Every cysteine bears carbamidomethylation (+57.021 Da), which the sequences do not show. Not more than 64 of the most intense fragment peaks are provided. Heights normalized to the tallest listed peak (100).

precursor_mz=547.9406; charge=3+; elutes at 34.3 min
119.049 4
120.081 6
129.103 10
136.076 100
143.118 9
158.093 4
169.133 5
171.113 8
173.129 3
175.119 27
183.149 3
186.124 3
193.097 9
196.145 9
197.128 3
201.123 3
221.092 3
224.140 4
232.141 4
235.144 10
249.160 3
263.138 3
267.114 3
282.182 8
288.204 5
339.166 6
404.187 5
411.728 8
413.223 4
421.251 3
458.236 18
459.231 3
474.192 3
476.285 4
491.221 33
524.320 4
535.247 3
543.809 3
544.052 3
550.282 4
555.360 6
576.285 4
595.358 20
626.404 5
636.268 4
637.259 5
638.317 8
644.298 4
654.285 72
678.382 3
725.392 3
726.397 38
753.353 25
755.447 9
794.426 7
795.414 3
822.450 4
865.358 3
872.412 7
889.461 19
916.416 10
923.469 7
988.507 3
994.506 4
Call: AGGKPLAMYVYSNDR
Match probability: 99%
Modifications: none; Calculated mass: 1640.7981 Da; Mass error: +1.2 ppm; Share of listed intensity explained: 64%; Bond coverage: 8 of 14; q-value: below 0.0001; Taxon: Frankia alni; Neutral mass: 1640.800 Da; Order taken from the database: A1-L6, N13-D14
Explained peaks: 136.076: imm Y, 158.093: a3, 175.119: y1, 186.124: int(GK), 235.144: int(YV-CO), 263.138: int(YV), 282.182: int(PLA), 404.187: y3, 413.223: int(PLAM), 474.192: y4-NH3, 491.221: y4, 524.320: b6, 576.285: int(PLAMY), 595.358: b7, 637.259: y5-NH3, 654.285: y5, 726.397: b8, 753.353: y6, 889.461: b9, 916.416: y7
Another precursor seems to contribute: SGPVEAPLVAR (2+), giving 555.360: y5, 626.404: y6, 638.317: b7, 755.447: y7

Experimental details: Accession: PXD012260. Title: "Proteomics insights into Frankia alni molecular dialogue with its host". The analysed material came from Frankia alni ACN14a. The sample: strain: ACN14a. The proteins underwent trypsin digestion. The mass spectrometer was Q Exactive.